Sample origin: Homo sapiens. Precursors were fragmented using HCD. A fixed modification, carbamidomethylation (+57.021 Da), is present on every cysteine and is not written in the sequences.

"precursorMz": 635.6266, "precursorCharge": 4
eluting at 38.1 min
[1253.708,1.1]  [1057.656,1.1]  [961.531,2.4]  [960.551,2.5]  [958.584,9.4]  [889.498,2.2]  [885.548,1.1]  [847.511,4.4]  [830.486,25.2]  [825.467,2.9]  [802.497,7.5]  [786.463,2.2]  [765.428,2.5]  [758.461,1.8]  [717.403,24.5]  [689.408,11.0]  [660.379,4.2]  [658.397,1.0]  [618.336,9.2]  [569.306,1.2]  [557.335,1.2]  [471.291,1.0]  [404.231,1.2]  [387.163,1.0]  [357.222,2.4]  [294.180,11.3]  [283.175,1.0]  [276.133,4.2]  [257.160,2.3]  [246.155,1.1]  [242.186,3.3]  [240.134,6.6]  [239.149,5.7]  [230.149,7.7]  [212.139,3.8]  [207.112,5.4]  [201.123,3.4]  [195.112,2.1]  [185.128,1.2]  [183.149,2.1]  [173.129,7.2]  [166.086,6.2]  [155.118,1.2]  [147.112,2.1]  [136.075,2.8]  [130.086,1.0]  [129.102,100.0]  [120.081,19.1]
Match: TVRFNVLKVTKAAGTKKQFQKF - 99%
PTMs: none
Molecular formula: C118H195N33O29
Theoretical neutral mass: 2538.4798 Da
Explained intensity: 44%
Protein's organism: Homo sapiens
Precursor neutral mass: 2538.477 Da
Order not fixed by the main ion series: T1-V2, F4-N5, T10-K11, A12-K16, K17-Q18, F19-Q20
Peak assignments: 120.08 is immonium F, 166.09 is y1, 173.13 is a2, 201.12 is b2, 294.18 is y2, 357.22 is b3, 404.23 is y3-H2O, 569.31 is y4, 618.34 is b5, 689.41 is a6, 717.40 is b6, 802.50 is a7, 825.47 is y6, 830.49 is b7, 958.58 is b8, 1057.66 is b9, 1253.71 is y11